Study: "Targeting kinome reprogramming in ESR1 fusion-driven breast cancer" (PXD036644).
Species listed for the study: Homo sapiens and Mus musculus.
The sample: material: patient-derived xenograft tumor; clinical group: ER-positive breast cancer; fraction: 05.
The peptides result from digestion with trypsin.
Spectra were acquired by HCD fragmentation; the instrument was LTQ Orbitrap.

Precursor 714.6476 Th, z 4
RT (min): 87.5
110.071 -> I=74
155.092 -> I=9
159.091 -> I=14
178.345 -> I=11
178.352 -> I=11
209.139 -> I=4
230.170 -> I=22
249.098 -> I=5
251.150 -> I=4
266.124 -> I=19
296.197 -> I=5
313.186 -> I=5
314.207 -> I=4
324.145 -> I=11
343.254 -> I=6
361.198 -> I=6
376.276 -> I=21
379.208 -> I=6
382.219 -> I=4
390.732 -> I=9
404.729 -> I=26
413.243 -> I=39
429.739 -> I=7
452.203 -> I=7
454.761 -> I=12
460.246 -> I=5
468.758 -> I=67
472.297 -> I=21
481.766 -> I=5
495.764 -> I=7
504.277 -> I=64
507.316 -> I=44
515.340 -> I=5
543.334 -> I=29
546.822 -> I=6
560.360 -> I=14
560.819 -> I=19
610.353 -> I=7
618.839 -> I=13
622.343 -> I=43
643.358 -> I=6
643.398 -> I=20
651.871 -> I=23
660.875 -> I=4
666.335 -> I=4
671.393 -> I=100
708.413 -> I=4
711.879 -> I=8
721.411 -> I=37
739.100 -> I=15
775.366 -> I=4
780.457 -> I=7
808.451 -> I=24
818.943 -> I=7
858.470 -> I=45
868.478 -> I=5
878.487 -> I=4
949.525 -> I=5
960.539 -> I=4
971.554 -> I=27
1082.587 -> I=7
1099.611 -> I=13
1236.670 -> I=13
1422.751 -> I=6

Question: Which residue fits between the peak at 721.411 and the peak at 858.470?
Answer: It works out to 137.059, which fits histidine (H) (residue mass 137.059).

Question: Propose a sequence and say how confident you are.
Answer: (tmt)-LEAQHQALVTLWHQLHVDMK(tmt) [99%]

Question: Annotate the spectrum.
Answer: y(1) +K(tmt) 376.276, y(2) +M 507.316, y(3) +D 622.343, y(4) +V 721.411, y(5) +H 858.470, y(5)(2+) 429.739, y(6) +L 971.554, y(7) +Q 1099.611, y(8) +H 1236.670, y(8)(2+) 618.839, y(9) +W 1422.751, y(9)(2+) 711.879, y(11)(2+) +TL 818.943, y(12)(2+) +V 868.478, y(14)(2+) +AL 960.539, b(1) +(tmt)-L 343.254, b(2) +E 472.297, b(3) +A 543.334, b(4) +Q 671.393, b(5) +H 808.451, b(5)(2+) 404.729, b(6)(2+) +Q 468.758, b(7)(2+) +A 504.277, b(8)(2+) +L 560.819, b(9)(2+) +V 610.353, b(10)(2+) +T 660.875, y(7)-17 1082.587, b(6)-17(2+) 460.246, b(7)-17(2+) 495.764, b(10)-18(2+) 651.871, b(11)-18(2+) 708.413, a(3) 515.340, a(4) 643.398, a(5) 780.457, int(LH) 251.150, int(QH) 266.124, int(LVT-18) 296.197, int(QAL) 313.186, int(LVT) 314.207, int(WH) 324.145, int(HQL) 379.208, int(WHQ) 452.203, immonium H 110.071, immonium W 159.091, whole tag 230.170

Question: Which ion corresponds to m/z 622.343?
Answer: Peak at m/z 622.343, assigned y(3): the last 3 residues (DMK), charge 1+.